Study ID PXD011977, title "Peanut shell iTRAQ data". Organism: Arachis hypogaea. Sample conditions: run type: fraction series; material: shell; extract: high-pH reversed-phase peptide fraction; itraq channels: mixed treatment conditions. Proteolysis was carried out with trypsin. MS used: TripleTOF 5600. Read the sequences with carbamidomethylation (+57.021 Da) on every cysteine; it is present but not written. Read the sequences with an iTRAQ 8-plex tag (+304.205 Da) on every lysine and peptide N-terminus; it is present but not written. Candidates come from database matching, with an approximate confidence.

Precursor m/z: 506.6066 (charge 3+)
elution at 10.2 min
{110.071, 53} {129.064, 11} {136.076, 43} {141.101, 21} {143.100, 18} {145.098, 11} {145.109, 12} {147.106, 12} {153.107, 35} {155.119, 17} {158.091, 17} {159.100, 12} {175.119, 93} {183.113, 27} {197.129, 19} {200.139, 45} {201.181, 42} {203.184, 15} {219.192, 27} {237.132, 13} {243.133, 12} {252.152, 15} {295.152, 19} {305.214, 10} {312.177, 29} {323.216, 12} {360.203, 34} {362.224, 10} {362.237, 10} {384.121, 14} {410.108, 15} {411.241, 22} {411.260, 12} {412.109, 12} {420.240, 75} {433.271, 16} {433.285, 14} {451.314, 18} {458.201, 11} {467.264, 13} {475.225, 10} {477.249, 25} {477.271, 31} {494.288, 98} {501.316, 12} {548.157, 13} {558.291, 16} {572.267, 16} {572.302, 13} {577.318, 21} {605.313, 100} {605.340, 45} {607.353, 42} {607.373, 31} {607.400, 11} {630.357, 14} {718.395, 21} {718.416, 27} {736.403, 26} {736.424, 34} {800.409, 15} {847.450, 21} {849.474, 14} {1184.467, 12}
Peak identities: 110.071 Imm-H, 158.091 y1-NH3, 175.119 y1, 295.152 y2-NH3, 305.214 whole tag, 312.177 y2, 411.241 y3, 420.240 b1, 558.291 y4, 577.318 a3, 605.313 b3, 718.395 b4, 800.409 y6, 847.450 b5
Possible identities: {"DGQLELM(+15.99)VHR": "leaning, 75%", "DGQIELM(+15.99)VHR": "doubtful, 20%"}
Leucine and isoleucine cannot be told apart here.